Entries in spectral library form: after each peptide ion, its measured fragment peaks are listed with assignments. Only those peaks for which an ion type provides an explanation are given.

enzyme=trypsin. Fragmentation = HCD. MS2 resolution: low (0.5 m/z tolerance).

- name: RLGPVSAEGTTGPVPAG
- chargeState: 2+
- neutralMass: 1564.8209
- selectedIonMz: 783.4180
147.1[0.02] y2
226.1[0.03] y3-H2O
244.1[0.82] y3
327.2[0.04] b3
495.3[0.04] a5
523.3[0.03] b5
610.2[0.02] b6
653.4[0.02] a7
810.3[0.08] b8
811.3[0.03] b8 13C
839.5[0.02] a9
940.4[0.03] a10
950.5[0.04] b10-H2O
968.5[0.09] b10
969.5[0.02] b10 13C
1025.5[0.04] y12-H2O
1041.5[0.08] a11
1051.5[0.02] b11-H2O
1069.6[0.07] b11
1070.6[0.04] b11 13C
1108.4[0.02] b12-H2O
1126.5[0.36] b12
1127.5[0.11] b12 13C
1223.5[0.04] b13
1224.6[0.03] b13 13C
1294.7[1.00] a14
1296.6[0.09] y15
1322.6[0.45] b14
1323.6[0.28] b14 13C
How sure: confident